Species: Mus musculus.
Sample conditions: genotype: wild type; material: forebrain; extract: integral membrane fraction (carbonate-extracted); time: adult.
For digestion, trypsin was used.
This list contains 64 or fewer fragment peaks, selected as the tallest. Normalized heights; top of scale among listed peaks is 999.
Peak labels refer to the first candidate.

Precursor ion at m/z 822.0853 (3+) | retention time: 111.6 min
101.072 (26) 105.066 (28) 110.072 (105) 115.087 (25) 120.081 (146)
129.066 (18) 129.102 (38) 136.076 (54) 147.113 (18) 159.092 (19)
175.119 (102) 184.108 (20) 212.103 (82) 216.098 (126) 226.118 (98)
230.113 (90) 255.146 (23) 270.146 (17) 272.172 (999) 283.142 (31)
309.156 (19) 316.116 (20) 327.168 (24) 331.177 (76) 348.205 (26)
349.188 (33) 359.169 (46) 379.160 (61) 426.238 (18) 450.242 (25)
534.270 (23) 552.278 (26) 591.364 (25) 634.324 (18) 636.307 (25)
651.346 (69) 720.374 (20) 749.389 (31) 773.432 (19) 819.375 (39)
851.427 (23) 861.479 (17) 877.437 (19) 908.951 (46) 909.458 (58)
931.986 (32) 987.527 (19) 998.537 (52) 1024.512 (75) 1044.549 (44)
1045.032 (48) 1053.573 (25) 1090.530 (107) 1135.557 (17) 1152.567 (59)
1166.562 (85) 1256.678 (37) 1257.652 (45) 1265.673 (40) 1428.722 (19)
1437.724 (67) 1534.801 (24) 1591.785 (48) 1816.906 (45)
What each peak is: 272.172 -> y2+, 120.081 -> immonium F, 1090.530 -> y9+, 110.072 -> immonium H, 175.119 -> y1+, 226.118 -> int. PQ, 230.113 -> b3+, 212.103 -> b3-H2O+, 1437.724 -> y12+, 136.076 -> immonium Y, 359.169 -> b4-H2O+, 1044.549 -> y19++, 931.986 -> y17++, 283.142 -> int. PQG, 101.072 -> a2+, 552.278 -> int. PQGPTA, 348.205 -> int. PLH, 327.168 -> int. GPTA, 255.146 -> y2-NH3+, 720.374 -> y6+, 159.092 -> immonium W, 129.066 -> b2+, 270.146 -> int. PTA
Rank 1: AGTFPQGPTAVPLHPSWAYVDPR
Chance of being right: 0.90
Modified residues: none
Chemical formula: C115H166N30O31
Theoretical neutral mass: 2463.2335 Da
Bonds covered: 9 of 22
Organism: Mus musculus
Measured neutral mass: 2463.234 Da